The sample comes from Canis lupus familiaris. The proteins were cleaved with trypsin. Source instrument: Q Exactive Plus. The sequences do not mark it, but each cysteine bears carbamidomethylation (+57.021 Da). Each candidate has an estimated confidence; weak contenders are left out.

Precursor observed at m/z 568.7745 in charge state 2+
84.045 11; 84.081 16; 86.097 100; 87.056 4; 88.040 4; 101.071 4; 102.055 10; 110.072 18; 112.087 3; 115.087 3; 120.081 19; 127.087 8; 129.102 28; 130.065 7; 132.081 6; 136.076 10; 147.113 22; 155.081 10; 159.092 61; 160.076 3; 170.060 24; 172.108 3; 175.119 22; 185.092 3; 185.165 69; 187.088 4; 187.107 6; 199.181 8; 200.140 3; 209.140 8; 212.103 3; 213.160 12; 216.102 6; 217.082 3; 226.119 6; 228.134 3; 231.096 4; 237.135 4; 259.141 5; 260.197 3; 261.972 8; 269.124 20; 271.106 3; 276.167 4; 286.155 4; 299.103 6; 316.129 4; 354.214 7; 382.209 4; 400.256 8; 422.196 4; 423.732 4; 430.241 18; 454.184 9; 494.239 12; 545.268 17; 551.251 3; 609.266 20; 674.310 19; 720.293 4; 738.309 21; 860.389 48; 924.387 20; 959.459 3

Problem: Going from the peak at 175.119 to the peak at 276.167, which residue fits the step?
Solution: The separation is 101.048, consistent with threonine (T) at residue mass 101.048.

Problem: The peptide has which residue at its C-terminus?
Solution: The residue is arginine (R).

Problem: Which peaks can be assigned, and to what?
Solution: y(1) = 175.119; y(2) = 276.167; y(4) = 494.239; y(5) = 609.266; y(6) = 738.309; y(7) = 924.387; b(2) = 213.160; y(2)-NH3 = 259.141; y(4)-CH4SO = 430.241; y(5)-CH4SO = 545.268; y(6)-CH4SO = 674.310; y(6)-H2O = 720.293; y(7)-CH4SO = 860.389; y(7)-NH3^2 = 454.184; y(8)-CH4SO = 959.459; a(2) = 185.165; int(VW) = 286.155; int(WE) = 316.129; imm(E-H2O) = 84.045; imm(L/I) = 86.097; imm(D) = 88.040; imm(E) = 102.055; imm(R-NH3) = 112.087; imm(W) = 159.092

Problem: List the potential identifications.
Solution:
1) LVWEDAM[Oxidation]TR [99%]

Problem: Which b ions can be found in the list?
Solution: b2.